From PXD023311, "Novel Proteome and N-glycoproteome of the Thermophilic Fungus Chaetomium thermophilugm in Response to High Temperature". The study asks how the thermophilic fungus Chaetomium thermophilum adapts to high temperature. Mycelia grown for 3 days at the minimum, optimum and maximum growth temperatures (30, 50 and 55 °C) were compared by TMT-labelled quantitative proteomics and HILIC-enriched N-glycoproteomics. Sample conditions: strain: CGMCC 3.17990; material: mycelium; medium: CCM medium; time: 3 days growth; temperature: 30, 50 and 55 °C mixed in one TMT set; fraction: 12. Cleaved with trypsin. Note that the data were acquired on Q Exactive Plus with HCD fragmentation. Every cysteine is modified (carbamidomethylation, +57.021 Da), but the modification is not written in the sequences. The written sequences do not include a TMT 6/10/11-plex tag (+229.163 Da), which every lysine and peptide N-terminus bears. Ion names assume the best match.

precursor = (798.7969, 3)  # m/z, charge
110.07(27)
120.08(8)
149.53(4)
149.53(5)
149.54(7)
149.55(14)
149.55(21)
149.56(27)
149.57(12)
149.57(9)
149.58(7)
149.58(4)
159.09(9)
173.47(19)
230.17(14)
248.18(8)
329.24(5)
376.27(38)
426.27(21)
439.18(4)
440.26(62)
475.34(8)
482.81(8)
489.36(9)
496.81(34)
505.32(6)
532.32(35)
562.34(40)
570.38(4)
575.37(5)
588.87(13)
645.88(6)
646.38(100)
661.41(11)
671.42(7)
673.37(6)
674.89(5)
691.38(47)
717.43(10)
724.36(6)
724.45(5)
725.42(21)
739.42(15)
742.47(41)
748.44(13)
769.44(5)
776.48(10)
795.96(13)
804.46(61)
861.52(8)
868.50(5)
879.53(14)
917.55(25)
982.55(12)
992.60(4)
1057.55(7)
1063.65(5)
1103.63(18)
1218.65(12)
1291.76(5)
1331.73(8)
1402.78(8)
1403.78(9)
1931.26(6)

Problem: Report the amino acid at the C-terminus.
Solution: It is lysine (K).

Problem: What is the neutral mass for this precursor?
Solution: (m/z − 1.00728) × 3 = 2393.369 Da.

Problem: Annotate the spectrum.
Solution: 376.27: y1, 505.32: y2, 562.34: y3, 691.38: y4, 804.46: y5, 917.55: y6, 1103.63: y7, 1218.65: y8, 1331.73: y9, 1402.78: y10, 329.24: b1, 570.38: b3, 671.42: b4, 742.47: b5, 879.53: b6, 440.26: b6^2, 992.60: b7, 496.81: b7^2, 1063.65: b8, 532.32: b8^2, 588.87: b9^2, 1291.76: b10, 646.38: b10^2, 739.42: b11^2, 795.96: b12^2, 673.37: y4-H2O, 724.45: b5-H2O, 110.07: immonium H, 159.09: immonium W, 230.17: cleaved tag, 1403.78: y10 isotope

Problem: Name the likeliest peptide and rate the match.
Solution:
1) VLQTAHIALDWLIEGEK, confident, 99%

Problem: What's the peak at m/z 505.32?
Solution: m/z: 505.32 | Ion: y2 | Description: the last 2 residues (EK), charge 1+

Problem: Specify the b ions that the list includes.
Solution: b1, b3, b4, b5, b6, b7, b8, b9, b10, b11 and b12.